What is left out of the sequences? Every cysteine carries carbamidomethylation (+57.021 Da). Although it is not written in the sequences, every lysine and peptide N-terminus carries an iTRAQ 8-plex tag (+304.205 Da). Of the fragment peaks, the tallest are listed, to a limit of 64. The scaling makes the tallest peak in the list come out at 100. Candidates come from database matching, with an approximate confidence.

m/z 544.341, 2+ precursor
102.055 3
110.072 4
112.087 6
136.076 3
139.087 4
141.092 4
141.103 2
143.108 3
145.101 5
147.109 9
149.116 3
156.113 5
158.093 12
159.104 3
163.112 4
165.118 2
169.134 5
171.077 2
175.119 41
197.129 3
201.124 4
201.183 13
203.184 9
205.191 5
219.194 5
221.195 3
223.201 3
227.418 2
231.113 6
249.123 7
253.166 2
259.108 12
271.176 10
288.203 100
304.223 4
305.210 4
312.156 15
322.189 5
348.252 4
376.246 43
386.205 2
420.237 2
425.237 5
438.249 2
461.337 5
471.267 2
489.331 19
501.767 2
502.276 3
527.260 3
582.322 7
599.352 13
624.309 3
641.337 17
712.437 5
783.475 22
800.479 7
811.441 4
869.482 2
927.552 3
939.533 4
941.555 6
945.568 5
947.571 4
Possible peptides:
- ALPVDLR	more likely than not
Precursor neutral mass: 1086.667 Da
Assigned peaks: 112.087: imm(R-NH3), 158.093: y1-NH3, 169.134: PV-CO internal, 175.119: y1, 197.129: PV internal, 271.176: y2-NH3, 288.203: y2, 312.156: PVD internal, 348.252: a1, 376.246: b1, 386.205: y3-NH3, 425.237: LPVD internal, 461.337: a2, 489.331: b2, 582.322: y5-NH3, 599.352: y5, 712.437: y6, 800.479: b5

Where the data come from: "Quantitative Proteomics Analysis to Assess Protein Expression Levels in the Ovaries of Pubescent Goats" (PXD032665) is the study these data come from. Taxon: Capra hircus. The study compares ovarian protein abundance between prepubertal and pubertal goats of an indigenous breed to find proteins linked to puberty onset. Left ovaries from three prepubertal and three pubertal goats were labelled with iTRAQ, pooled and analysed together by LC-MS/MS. The sample: strain: Anhui white goat; material: ovary; itraq mix: prepubertal and pubertal ovaries. The digestion used trypsin. Tandem mass spectra were obtained on Q Exactive HF.